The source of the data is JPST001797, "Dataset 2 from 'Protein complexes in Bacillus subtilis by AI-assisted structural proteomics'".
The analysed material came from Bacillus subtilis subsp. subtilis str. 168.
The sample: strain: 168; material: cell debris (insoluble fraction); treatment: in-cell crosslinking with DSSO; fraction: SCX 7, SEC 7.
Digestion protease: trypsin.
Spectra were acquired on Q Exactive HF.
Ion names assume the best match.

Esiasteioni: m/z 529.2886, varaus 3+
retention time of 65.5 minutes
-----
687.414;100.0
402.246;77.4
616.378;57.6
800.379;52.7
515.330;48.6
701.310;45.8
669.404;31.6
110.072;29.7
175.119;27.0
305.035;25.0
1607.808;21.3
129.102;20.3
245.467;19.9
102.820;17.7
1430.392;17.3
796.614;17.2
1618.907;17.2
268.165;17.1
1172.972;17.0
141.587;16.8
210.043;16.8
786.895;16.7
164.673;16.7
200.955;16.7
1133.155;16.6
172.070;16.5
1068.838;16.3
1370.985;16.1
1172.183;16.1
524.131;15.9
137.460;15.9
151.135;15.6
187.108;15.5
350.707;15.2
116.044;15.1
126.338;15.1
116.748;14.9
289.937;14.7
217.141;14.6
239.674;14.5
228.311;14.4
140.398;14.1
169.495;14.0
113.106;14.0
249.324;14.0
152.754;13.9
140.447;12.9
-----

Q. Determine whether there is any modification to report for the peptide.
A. Nope.

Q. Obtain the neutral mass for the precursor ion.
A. (m/z − 1.00728) × 3 = 1584.844 Da.

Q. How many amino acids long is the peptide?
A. Number of residues: 14.

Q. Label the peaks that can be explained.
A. y1+ +R (175.119); y3+ +LN (402.246); y4+ +I (515.330); y5+ +T (616.378); y6+ +A (687.414); b6+ (701.310); b7+ +V (800.379); y6-H2O+ (669.404)

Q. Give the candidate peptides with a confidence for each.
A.
1. NKDVEDVVATILNR, 0.99

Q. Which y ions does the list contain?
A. y1, y3, y4, y5 and y6.